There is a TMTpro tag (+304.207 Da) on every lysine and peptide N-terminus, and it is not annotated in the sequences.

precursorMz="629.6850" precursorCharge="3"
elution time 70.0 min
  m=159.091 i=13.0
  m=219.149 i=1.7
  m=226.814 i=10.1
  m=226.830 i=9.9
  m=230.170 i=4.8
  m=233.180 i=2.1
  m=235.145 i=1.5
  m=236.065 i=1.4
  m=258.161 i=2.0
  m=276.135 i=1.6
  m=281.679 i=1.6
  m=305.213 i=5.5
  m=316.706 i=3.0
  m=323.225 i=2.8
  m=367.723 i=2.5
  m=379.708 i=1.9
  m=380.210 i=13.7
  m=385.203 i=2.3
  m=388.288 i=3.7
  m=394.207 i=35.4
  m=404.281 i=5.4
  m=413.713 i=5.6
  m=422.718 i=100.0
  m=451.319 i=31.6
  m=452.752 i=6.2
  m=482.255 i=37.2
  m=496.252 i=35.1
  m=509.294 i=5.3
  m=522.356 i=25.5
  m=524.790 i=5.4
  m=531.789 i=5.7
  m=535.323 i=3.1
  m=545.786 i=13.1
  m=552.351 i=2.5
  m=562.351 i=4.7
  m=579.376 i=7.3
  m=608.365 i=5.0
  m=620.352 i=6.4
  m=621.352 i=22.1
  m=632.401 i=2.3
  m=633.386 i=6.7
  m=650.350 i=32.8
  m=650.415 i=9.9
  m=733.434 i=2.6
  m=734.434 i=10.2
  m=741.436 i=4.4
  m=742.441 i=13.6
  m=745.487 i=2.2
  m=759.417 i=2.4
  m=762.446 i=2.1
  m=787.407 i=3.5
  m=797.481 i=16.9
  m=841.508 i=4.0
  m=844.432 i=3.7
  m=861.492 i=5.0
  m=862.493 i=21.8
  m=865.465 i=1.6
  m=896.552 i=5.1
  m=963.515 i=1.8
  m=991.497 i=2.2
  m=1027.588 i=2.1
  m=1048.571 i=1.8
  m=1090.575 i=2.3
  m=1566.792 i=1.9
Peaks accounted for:
451.319  y1
522.356  y2
650.415  y3
797.481  y4
896.552  y5
404.281  b1
535.323  b2
650.350  b3
787.407  b4
394.207  b4^2
844.432  b5
422.718  b5^2
991.497  b6
496.252  b6^2
1090.575  b7
545.786  b7^2
632.401  y3-H2O
633.386  y3-NH3
385.203  b4-H2O^2
413.713  b5-H2O^2
759.417  a4
276.135  int FQ
305.213  cleaved tag
Putative peptide: VMDHGFVFQAK, 0.99
Theoretical neutral mass: 1886.0370 Da
Intensity explained: 58%
Bond coverage: 10 of 10
Protein: Uncharacterized protein (Bd3664, Q6MH90)
Location: 229-239
Species: Bdellovibrio bacteriovorus
Neutral mass: 1886.033 Da
Order taken from the database: none
Further peaks fit a co-eluting peptide: TTNIQWVYQK, 3+, precursor 630.37. Ions: y2 579.376, b3 621.352, b4 734.434, y3 742.441, y4 841.508, b5 862.493, y5 1027.588, b6 1048.571

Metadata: Material from Bdellovibrio bacteriovorus HD100 was analysed. Sample conditions: strain: HD100 and K-12 MG1655; material: cell pellet; genotype: wild type; medium: Ca/HEPES buffer. The enzyme used for digestion was trypsin. Source instrument: Orbitrap Fusion Lumos.